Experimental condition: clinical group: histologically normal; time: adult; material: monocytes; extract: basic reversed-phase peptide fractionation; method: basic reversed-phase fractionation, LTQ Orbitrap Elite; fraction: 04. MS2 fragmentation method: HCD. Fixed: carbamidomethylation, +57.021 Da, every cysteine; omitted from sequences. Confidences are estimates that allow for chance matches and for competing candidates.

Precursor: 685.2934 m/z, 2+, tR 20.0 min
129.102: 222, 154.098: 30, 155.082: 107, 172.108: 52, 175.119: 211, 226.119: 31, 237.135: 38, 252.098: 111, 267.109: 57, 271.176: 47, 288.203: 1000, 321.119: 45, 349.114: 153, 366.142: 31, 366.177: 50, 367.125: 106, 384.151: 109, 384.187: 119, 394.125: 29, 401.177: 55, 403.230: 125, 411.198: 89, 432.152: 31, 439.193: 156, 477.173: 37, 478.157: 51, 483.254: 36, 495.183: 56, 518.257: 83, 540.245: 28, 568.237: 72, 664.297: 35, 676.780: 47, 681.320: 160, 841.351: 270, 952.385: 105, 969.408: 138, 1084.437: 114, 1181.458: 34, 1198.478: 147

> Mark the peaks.
175.119 (y1), 288.203 (y2), 403.230 (y3), 518.257 (y4), 681.320 (y5), 841.351 (y6), 969.408 (y7), 1084.437 (y8), 1198.478 (y9), 172.108 (b1), 401.177 (b3), 271.176 (y2-NH3), 664.297 (y5-NH3), 952.385 (y7-NH3), 1181.458 (y9-NH3), 384.151 (b3-NH3), 676.780 (p-NH3²⁺), 394.125 (internal YDD)

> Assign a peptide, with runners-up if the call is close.
(carb)-KNDQCYDDIR
Conf.: 0.99

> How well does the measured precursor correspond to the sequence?
A theoretical m/z of 685.2937 puts the error at -0.4 ppm.

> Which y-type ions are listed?
y1, y2, y3, y4, y5, y6, y7, y8 and y9.

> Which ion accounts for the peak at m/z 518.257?
For m/z 518.257, the assignment is y4: the last 4 residues (DDIR), charge 1+.

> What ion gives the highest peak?
Assignment for m/z 288.203: y2, i.e. the last 2 residues (IR), charge 1+.